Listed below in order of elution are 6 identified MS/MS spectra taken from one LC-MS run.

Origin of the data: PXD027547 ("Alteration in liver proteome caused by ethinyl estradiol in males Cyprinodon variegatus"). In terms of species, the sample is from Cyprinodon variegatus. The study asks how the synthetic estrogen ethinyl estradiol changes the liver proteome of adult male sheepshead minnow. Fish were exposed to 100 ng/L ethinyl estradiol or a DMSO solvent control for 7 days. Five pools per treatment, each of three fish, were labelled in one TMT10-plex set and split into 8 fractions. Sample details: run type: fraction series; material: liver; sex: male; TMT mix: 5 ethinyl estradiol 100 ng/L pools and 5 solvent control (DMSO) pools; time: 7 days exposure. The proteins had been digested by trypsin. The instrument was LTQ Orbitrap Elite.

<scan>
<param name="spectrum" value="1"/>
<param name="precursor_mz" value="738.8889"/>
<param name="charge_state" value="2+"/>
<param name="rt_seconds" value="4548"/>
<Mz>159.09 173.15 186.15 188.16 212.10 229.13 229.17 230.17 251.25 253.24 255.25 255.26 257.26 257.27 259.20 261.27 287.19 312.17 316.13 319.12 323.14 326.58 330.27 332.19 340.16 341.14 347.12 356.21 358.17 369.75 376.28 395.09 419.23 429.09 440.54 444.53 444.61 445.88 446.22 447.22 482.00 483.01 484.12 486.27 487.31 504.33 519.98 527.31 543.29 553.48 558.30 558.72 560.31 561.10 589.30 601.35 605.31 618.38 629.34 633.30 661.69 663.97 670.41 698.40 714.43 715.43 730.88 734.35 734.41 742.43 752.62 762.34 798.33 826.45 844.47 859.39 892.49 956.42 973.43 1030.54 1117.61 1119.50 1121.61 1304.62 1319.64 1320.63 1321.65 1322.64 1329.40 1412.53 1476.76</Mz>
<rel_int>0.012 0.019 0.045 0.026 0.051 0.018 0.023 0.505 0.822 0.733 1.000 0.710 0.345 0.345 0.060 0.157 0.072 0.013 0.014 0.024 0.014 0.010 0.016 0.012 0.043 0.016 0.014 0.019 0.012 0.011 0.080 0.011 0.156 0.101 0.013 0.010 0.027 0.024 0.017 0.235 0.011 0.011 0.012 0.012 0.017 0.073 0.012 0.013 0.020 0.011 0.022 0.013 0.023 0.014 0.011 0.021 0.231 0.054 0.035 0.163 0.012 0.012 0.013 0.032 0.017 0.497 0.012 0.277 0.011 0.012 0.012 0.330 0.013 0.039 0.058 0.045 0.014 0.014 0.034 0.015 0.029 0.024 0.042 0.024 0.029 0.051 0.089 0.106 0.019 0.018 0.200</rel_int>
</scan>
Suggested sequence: (tmt)-GC(cam)WEPNQK(tmt)
Estimated probability: 0.99
Assignments: 159.09: imm. W | 230.17: whole tag | 259.20: a1 | 287.19: b1 | 323.14: internal EPN-H2O | 340.16: internal PNQ | 341.14: internal EPN | 376.28: y1 | 419.23: a2 | 447.22: b2 | 487.31: y2-NH3 | 504.33: y2 | 601.35: y3-NH3 | 605.31: a3 | 618.38: y3 | 633.30: b3 | 698.40: y4-NH3 | 715.43: y4 | 734.35: a4 | 762.34: b4 | 826.45: y5-H2O | 844.47: y5 | 859.39: b5 | 956.42: b6-NH3 | 973.43: b6 | 1030.54: y6 | 1476.76: parent

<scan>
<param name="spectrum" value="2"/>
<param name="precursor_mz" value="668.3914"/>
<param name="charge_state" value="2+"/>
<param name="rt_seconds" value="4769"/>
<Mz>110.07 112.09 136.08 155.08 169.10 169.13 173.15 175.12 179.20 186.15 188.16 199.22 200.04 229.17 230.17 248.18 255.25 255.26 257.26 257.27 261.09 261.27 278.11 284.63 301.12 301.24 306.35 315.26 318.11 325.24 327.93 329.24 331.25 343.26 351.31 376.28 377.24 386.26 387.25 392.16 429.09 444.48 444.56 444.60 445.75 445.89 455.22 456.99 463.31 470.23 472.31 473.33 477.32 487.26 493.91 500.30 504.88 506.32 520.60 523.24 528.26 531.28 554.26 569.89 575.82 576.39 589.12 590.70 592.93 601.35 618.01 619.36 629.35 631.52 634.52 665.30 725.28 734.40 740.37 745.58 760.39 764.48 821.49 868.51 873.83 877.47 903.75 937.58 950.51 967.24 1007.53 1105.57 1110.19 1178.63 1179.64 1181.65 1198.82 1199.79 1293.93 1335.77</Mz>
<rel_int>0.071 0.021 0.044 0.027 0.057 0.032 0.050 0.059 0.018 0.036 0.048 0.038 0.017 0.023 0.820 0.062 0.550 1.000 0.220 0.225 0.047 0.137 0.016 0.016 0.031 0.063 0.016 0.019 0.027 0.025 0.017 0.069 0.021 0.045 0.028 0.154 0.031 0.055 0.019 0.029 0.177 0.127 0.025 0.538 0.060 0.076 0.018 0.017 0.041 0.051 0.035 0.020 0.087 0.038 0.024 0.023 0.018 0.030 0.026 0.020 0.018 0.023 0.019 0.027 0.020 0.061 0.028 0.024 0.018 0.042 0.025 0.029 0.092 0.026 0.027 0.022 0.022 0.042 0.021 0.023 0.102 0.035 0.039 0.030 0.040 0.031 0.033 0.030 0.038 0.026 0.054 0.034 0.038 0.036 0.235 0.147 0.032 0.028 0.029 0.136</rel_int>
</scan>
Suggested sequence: (tmt)-VGNEMVTK(tmt)
Estimated probability: 0.90
Assignments: 230.17: whole tag | 301.24: a1 | 329.24: b1 | 376.28: y1 | 386.26: b2 | 472.31: a3 | 477.32: y2 | 500.30: b3 | 576.39: y3 | 601.35: a4 | 629.35: b4 | 760.39: b5 | 950.51: y6 | 1007.53: y7 | 1335.77: parent

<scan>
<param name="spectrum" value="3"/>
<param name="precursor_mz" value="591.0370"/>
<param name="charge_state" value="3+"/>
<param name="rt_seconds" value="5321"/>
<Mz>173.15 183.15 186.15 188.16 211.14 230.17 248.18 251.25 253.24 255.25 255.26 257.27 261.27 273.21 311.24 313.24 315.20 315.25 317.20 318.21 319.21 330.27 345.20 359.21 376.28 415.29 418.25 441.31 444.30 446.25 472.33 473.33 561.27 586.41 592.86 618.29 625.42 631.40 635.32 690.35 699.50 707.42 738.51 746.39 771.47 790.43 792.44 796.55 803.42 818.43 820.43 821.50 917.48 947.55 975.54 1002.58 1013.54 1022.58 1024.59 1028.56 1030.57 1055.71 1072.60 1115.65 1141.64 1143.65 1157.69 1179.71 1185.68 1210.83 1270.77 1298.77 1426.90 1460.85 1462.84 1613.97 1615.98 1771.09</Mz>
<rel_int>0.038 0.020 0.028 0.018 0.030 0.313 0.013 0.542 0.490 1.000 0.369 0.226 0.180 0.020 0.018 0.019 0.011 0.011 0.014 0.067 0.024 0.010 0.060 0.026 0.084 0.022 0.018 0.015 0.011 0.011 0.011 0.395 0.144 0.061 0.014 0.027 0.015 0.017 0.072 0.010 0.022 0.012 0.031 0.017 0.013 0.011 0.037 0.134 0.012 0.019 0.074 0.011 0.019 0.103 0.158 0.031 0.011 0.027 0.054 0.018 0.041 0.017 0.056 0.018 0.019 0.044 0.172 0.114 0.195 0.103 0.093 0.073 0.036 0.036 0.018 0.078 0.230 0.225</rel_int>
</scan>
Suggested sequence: (tmt)-DTDGK(tmt)PLLPK(tmt)
Estimated probability: 0.99
Assignments: 230.17: whole tag | 317.20: a1 | 345.20: b1 | 376.28: y1 | 418.25: a2 | 446.25: b2 | 473.33: y2 | 561.27: b3 | 586.41: y3 | 618.29: b4 | 625.42: internal GK(tmt)PL | 699.50: y4 | 796.55: y5 | 947.55: a5 | 975.54: b5 | 1072.60: b6 | 1157.69: a7 | 1185.68: b7 | 1210.83: y7 | 1270.77: a8 | 1298.77: b8 | 1426.90: y9 | 1771.09: parent

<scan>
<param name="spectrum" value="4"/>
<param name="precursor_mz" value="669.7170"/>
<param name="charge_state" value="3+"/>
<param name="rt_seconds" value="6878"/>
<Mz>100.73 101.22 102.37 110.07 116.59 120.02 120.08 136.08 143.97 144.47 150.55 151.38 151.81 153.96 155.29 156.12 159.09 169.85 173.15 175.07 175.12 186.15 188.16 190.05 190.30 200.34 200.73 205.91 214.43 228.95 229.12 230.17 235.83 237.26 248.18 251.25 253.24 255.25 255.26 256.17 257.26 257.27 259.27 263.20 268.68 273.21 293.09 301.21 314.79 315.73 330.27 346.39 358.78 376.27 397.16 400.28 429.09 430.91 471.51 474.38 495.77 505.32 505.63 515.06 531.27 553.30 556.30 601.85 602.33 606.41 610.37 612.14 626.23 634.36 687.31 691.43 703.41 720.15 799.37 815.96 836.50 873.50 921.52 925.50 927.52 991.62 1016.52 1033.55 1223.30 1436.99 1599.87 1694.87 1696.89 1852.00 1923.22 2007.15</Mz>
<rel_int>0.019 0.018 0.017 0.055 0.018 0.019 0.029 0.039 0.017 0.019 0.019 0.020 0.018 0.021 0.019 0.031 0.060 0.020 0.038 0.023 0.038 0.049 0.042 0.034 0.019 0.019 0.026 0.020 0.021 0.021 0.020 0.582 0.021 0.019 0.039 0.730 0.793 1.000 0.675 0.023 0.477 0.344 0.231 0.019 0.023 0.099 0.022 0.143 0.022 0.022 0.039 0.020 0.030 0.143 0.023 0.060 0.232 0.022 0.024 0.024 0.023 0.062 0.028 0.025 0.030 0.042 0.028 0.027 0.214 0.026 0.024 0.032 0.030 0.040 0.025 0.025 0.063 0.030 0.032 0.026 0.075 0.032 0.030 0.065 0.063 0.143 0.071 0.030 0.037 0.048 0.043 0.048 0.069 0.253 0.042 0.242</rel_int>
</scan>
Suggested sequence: (tmt)-AVSDWLDK(tmt)EEK(tmt)
Estimated probability: 0.90
Assignments: 159.09: imm. W | 230.17: whole tag | 273.21: a1 | 301.21: b1 | 376.27: y1 | 400.28: b2 | 505.32: y2 | 601.85: y6-NH3^2 | 602.33: b4 | 610.37: y6^2 | 634.36: y3 | 703.41: y7^2 | 991.62: y4 | 1016.52: b7 | 2007.15: parent

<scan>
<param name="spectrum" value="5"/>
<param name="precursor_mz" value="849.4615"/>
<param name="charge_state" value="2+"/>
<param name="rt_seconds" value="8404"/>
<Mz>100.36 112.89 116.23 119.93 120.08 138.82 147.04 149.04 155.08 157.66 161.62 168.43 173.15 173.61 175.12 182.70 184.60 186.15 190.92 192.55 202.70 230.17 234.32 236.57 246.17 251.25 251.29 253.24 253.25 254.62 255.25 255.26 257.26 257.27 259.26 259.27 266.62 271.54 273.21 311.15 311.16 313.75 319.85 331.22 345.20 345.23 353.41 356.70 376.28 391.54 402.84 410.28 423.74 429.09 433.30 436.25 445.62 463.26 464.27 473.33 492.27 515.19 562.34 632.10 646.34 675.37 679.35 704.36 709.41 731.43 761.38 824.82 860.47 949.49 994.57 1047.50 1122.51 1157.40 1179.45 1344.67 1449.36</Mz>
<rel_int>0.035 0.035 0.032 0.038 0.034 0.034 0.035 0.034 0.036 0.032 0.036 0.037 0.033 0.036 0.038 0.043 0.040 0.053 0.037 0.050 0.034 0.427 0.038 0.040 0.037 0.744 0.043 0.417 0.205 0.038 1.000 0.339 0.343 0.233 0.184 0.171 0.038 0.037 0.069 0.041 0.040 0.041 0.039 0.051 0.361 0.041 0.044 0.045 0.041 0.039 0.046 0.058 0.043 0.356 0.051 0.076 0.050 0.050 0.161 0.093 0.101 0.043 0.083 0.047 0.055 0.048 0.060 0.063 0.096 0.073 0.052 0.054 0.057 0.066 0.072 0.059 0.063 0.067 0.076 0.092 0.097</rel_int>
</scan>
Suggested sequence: (tmt)-DFPGIETFEGK(tmt)
Estimated probability: 0.90
Assignments: 120.08: imm. F | 230.17: whole tag | 345.20: b1 | 376.28: y1 | 433.30: y2 | 464.27: a2 | 492.27: b2 | 562.34: y3 | 646.34: b4 | 709.41: y4

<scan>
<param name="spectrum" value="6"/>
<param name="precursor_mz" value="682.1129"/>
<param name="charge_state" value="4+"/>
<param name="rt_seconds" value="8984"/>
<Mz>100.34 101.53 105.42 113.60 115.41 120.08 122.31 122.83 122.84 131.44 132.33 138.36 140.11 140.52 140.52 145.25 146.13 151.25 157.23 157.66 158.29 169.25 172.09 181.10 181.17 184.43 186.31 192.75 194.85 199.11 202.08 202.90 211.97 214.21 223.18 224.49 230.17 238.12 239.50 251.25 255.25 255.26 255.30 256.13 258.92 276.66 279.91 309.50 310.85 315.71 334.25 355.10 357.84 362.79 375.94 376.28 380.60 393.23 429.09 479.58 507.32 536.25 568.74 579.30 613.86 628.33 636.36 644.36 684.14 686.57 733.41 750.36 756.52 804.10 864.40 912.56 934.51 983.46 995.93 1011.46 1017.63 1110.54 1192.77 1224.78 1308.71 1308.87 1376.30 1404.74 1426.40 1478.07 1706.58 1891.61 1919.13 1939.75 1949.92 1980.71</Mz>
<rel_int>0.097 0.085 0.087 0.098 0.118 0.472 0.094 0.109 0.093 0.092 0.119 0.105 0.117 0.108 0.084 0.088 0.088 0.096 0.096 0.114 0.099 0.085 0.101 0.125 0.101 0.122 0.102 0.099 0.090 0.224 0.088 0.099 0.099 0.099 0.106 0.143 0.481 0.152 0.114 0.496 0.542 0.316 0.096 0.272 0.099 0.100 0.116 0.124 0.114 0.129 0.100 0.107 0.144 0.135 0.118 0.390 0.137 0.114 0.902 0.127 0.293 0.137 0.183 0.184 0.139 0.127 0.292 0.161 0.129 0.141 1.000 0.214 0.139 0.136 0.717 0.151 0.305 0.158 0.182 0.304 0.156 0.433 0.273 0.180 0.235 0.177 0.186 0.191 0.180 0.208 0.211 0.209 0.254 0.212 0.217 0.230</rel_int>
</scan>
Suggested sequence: (tmt)-GYENGNFVGPTIISNVTPEMK(tmt)
Estimated probability: 0.90
Assignments: 120.08: imm. F | 230.17: whole tag | 238.12: internal GPT-H2O | 256.13: internal GPT | 376.28: y1 | 507.32: y2 | 579.30: b3 | 636.36: y3 | 733.41: y4 | 750.36: b5 | 864.40: b6 | 1011.46: b7 | 1110.54: b8